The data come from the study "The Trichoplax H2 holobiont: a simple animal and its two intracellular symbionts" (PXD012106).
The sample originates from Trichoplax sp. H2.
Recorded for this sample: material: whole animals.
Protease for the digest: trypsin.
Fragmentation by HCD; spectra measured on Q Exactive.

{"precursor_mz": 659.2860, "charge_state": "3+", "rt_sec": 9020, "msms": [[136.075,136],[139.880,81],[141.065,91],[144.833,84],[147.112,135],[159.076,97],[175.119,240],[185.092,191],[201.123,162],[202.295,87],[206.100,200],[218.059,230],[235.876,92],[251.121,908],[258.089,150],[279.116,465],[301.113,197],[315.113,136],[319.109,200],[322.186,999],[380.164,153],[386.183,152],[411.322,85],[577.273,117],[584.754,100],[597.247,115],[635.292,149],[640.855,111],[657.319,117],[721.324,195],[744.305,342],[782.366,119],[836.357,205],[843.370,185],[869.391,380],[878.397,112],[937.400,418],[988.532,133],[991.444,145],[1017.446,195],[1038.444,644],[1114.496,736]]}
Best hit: C[Carbamidomethyl]GTTGPC[Carbamidomethyl]KPSSVFC[Carbamidomethyl]DFR
Confidence in the match: 99%
Not ruled out: none in contention
Modified residues: carbamidomethylation on C1, carbamidomethylation on C7 and carbamidomethylation on C14 | Bond coverage: 9 of 16 | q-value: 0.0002 | Source protein: MAM domain-containing protein (TRIADDRAFT_64188, B3S5U0) | Residues whose order the peaks leave open: C1-G2, T4-K8, C14-D15
Fragment matches: y1 +R at 175.119; y2 +F at 322.186; y4 +C[Carbamidomethyl]D at 597.247; y5 +F at 744.305; y6 +V at 843.370; y8 +SS at 1017.446; y9 +P at 1114.496; b2 +C[Carbamidomethyl]G at 218.059; b3 +T at 319.109; GPC[Carbamidomethyl] internal at 315.113; PC[Carbamidomethyl]K internal at 386.183